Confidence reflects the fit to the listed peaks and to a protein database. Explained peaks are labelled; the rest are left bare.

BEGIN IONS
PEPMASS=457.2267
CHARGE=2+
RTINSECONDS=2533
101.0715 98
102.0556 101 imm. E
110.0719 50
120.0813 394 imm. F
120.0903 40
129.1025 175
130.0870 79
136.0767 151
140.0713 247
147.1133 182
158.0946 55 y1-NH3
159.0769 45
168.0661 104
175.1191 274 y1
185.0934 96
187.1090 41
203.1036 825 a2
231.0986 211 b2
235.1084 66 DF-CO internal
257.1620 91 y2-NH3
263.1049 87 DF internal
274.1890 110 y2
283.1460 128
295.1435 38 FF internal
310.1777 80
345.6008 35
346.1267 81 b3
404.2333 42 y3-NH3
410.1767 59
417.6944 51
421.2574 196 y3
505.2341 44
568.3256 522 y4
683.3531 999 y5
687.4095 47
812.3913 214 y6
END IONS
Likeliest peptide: TEDFFVR
Posterior probability: 99%
Close rivals: none close
PTMs: none
Monoisotopic mass: 912.4341 Da
Intensity explained: 71%
Bonds covered: 6 of 6
Protein match: F(1)-ATPase inhibitor IF(1), mitochondrial (INH1, P01097)
Location: 46-52
Protein's organism: Saccharomyces cerevisiae
Stretches of unproven order: none

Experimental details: Derived from Saccharomyces cerevisiae. Proteins were subjected to digestion with trypsin. The peptide ions were fragmented by HCD.